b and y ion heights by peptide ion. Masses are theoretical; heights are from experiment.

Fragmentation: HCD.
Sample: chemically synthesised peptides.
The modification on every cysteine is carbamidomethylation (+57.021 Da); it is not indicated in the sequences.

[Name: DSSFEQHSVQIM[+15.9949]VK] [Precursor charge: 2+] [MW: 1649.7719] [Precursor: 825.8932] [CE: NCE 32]
mz[820.46]=100 <y7>
mz[393.22]=90 <y3>
mz[957.52]=87 <y8>
mz[147.11]=69 <y1>
mz[1145.49]=61 <b10>
mz[831.33]=58 <b7>
mz[246.18]=54 <y2>
mz[918.36]=52 <b8>
mz[290.10]=51 <b3>
mz[1258.57]=51 <b11>
mz[506.30]=48 <y4>
mz[566.21]=34 <b5>

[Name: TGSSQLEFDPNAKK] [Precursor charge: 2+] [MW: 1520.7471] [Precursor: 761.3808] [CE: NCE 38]
mz[557.34]=100 <y5>
mz[159.08]=29 <b2>
mz[246.11]=17 <b3>
mz[275.21]=15 <y2>
mz[346.24]=14 <y3>
mz[948.48]=13 <y8>
mz[819.44]=10 <y7>
mz[1061.56]=10 <y9>
mz[147.11]=8 <y1>
mz[672.37]=8 <y6>
mz[460.29]=7 <y4>
mz[461.20]=5 <b5>
mz[333.14]=4 <b4>
mz[574.28]=2 <b6>
mz[1189.62]=1 <y10>

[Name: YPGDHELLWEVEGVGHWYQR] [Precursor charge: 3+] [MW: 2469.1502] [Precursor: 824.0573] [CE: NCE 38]
mz[846.40]=100 <y6>
mz[652.32]=92 <y4>
mz[1002.49]=86 <y8>
mz[1131.53]=72 <y9>
mz[925.44]=54 <b8>
mz[175.12]=53 <y1>
mz[466.24]=34 <y3>
mz[789.38]=31 <y5>
mz[812.36]=30 <b7>
mz[1230.60]=28 <y10>
mz[699.27]=23 <b6>
mz[1240.56]=23 <b10>
mz[395.19]=22 <y5(2+)>
mz[423.70]=14 <y6(2+)>
mz[620.79]=14 <b10(2+)>
mz[945.47]=14 <y7>
mz[1111.52]=14 <b9>
mz[1359.64]=13 <y11>
mz[303.18]=12 <y2>
mz[261.12]=7 <b2>
mz[1545.72]=6 <y12>
mz[350.14]=5 <b6(2+)>
mz[501.75]=5 <y8(2+)>
mz[773.37]=4 <y12(2+)>

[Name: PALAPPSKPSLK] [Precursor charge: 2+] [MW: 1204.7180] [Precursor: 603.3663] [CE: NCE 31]
mz[853.51]=100 <y8>
mz[282.18]=57 <b3>
mz[169.10]=39 <b2>
mz[353.22]=39 <b4>
mz[427.26]=28 <y8(2+)>
mz[924.55]=18 <y9>
mz[756.46]=11 <y7>
mz[444.28]=9 <y4>
mz[147.11]=8 <y1>
mz[1037.64]=8 <y10>
mz[554.84]=4 <y11(2+)>
mz[450.27]=3 <b5>
mz[462.78]=3 <y9(2+)>
mz[519.32]=3 <y10(2+)>
mz[659.41]=3 <y6>
mz[1108.67]=3 <y11>

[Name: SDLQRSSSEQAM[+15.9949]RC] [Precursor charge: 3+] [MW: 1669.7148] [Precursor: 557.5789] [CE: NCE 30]
mz[734.84]=100 <y12(2+)>
mz[553.22]=95 <y4>
mz[681.28]=54 <y5>
mz[678.29]=53 <y11(2+)>
mz[203.07]=48 <b2>
mz[990.45]=42 <b9>
mz[482.18]=36 <y3>
mz[861.41]=33 <b8>
mz[614.26]=30 <y10(2+)>
mz[792.35]=27 <y13(2+)>
mz[179.05]=23 <y1>
mz[774.37]=23 <b7>
mz[335.15]=21 <y2>
mz[810.32]=16 <y6>
mz[495.73]=13 <b9(2+)>
mz[897.36]=13 <y7>
mz[687.34]=12 <b6>
mz[600.31]=11 <b5>
mz[277.11]=10 <y4(2+)>
mz[316.15]=8 <b3>

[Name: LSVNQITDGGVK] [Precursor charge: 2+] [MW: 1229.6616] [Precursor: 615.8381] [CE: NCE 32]
mz[931.48]=100 <y9>
mz[576.30]=79 <y6>
mz[689.38]=77 <y7>
mz[360.22]=42 <y4>
mz[201.12]=34 <b2>
mz[817.44]=33 <y8>
mz[1117.58]=25 <y11>
mz[1030.55]=23 <y10>
mz[475.25]=17 <y5>
mz[147.11]=15 <y1>
mz[414.23]=10 <b4>
mz[542.29]=7 <b5>
mz[303.20]=6 <y3>
mz[466.25]=5 <y9(2+)>
mz[246.18]=4 <y2>
mz[409.22]=2 <y8(2+)>
mz[515.78]=2 <y10(2+)>
mz[559.30]=2 <y11(2+)>
mz[300.19]=1 <b3>
mz[871.45]=1 <b8>

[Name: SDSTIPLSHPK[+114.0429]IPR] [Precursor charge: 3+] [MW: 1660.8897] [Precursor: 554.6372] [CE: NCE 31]
mz[579.84]=100 <y9(2+)>
mz[724.45]=20 <y5>
mz[203.07]=12 <b2>
mz[636.38]=11 <y10(2+)>
mz[730.42]=10 <y12(2+)>
mz[474.77]=8 <y7(2+)>
mz[431.26]=5 <y6(2+)>
mz[948.54]=5 <y7>
mz[531.31]=4 <y8(2+)>
mz[686.91]=4 <y11(2+)>
mz[1158.67]=4 <y9>
mz[362.73]=3 <y5(2+)>
mz[391.15]=3 <b4>
mz[861.51]=3 <y6>
mz[272.17]=2 <y2>
mz[290.10]=2 <b3>
mz[175.12]=1 <y1>
mz[627.39]=1 <y4>

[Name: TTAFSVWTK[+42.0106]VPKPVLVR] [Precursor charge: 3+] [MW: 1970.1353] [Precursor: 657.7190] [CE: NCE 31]
mz[808.54]=100 <y7>
mz[775.97]=66 <y13(2+)>
mz[682.92]=59 <y11(2+)>
mz[849.51]=43 <y14(2+)>
mz[885.03]=38 <y15(2+)>
mz[732.46]=22 <y12(2+)>
mz[907.61]=22 <y8>
mz[589.88]=20 <y10(2+)>
mz[203.10]=19 <b2>
mz[1178.76]=19 <y10>
mz[583.39]=16 <y5>
mz[1077.71]=15 <y9>
mz[1364.84]=10 <y11>
mz[274.14]=9 <b3>
mz[539.36]=9 <y9(2+)>
mz[175.12]=3 <y1>
mz[404.77]=3 <y7(2+)>

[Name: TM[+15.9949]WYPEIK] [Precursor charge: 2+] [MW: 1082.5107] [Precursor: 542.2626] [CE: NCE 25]
mz[835.43]=100 <y6>
mz[249.09]=49 <b2>
mz[486.29]=42 <y4>
mz[649.36]=24 <y5>
mz[260.20]=16 <y2>
mz[491.74]=14 <y7(2+)>
mz[435.17]=12 <b3>
mz[598.23]=8 <b4>
mz[147.11]=7 <y1>
mz[824.33]=4 <b6>
mz[937.41]=3 <b7>
mz[982.47]=3 <y7>
mz[389.24]=2 <y3>

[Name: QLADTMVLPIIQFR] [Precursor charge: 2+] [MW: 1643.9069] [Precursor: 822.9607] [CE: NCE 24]
mz[773.47]=100 <y6>
mz[886.55]=65 <y7>
mz[985.62]=41 <y8>
mz[1403.77]=27 <y12>
mz[1116.66]=22 <y9>
mz[242.15]=20 <b2>
mz[1217.71]=17 <y10>
mz[759.37]=15 <b7>
mz[1332.73]=15 <y11>
mz[872.45]=14 <b8>
mz[313.19]=11 <b3>
mz[660.30]=11 <b6>
mz[450.25]=8 <y3>
mz[428.21]=7 <b4>
mz[563.33]=7 <y4>
mz[529.26]=6 <b5>
mz[322.19]=4 <y2>
mz[175.12]=2 <y1>
mz[676.41]=1 <y5>

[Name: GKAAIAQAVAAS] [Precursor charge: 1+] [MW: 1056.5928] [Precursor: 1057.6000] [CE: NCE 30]
mz[810.48]=100 <b9>
mz[711.41]=92 <b8>
mz[881.52]=70 <b10>
mz[512.32]=63 <b6>
mz[952.56]=59 <b11>
mz[441.28]=54 <b5>
mz[640.38]=54 <b7>
mz[328.20]=41 <b4>
mz[186.12]=13 <b2>
mz[257.16]=12 <b3>
mz[546.29]=4 <y6>
mz[617.33]=4 <y7>
mz[347.19]=3 <y4>
mz[177.09]=2 <y2>

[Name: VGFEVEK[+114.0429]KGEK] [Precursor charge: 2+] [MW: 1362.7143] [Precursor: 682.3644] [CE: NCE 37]
mz[832.45]=100 <y6>
mz[931.52]=92 <y7>
mz[703.41]=65 <y5>
mz[461.27]=62 <y4>
mz[1060.56]=56 <y8>
mz[333.18]=48 <y3>
mz[632.83]=43 <y10(2+)>
mz[304.17]=34 <b3>
mz[433.21]=33 <b4>
mz[604.32]=32 <y9(2+)>
mz[147.11]=30 <y1>
mz[157.10]=22 <b2>
mz[466.26]=20 <y7(2+)>
mz[1264.65]=19 <y10>
mz[1207.63]=12 <y9>
mz[530.79]=11 <y8(2+)>
mz[276.16]=5 <y2>
mz[903.46]=5 <b7>
mz[661.32]=4 <b6>